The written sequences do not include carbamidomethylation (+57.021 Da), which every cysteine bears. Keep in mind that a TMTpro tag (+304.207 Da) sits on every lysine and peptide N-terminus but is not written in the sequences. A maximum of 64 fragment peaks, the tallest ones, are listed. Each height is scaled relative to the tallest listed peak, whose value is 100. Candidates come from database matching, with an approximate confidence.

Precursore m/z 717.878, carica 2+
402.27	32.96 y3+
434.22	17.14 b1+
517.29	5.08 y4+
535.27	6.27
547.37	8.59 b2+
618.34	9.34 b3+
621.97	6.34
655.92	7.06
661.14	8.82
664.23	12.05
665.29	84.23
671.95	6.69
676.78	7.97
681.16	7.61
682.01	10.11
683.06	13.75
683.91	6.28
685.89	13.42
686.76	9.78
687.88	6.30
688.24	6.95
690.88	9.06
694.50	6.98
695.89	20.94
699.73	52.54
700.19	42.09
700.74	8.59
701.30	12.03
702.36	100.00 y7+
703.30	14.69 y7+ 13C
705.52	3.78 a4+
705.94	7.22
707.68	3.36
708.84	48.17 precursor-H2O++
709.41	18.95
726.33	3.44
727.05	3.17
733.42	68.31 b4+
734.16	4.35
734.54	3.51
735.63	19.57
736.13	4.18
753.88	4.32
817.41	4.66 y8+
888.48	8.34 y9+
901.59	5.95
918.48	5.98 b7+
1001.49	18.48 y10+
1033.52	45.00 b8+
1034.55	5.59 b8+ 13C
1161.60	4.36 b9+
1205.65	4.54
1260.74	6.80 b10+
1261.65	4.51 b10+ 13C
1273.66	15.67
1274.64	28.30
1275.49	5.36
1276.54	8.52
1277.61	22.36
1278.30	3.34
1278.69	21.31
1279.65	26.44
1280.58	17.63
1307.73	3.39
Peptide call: ELADGGADQVR, near certain
Modifications: only the fixed ones

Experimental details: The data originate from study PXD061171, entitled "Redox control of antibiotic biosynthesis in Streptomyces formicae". The analysed material came from Streptomyces formicae. Sample conditions: material: whole-cell biomass; medium: SFM agar; time: 5 days growth. Proteins were digested with trypsin. Spectra from Orbitrap Eclipse, fragmentation method CID. Fragment masses are of low resolution, good to about 0.5 m/z.